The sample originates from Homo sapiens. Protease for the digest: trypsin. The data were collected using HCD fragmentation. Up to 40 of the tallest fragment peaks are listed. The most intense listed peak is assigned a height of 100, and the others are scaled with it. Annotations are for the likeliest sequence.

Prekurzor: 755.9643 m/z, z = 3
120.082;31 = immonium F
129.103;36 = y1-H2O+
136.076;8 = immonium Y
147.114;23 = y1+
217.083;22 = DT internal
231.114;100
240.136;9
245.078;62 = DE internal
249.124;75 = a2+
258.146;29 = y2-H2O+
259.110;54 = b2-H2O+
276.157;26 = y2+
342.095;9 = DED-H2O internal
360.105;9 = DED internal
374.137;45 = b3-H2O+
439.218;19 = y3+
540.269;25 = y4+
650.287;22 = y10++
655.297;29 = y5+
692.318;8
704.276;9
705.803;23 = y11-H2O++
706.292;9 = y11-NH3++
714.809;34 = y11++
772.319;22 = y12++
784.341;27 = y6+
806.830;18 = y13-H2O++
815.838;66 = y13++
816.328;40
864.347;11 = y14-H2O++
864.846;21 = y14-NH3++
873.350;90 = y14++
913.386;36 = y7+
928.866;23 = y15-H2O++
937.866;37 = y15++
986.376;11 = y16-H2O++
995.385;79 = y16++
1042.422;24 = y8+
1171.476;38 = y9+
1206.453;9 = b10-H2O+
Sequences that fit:
  EFDEDSDEKEEEEDTYEK (near certain)
Precursor mass error: +4.7 ppm; Bonds covered: 16 of 17; Species: Homo sapiens; Order not shown by the fragments: E1-F2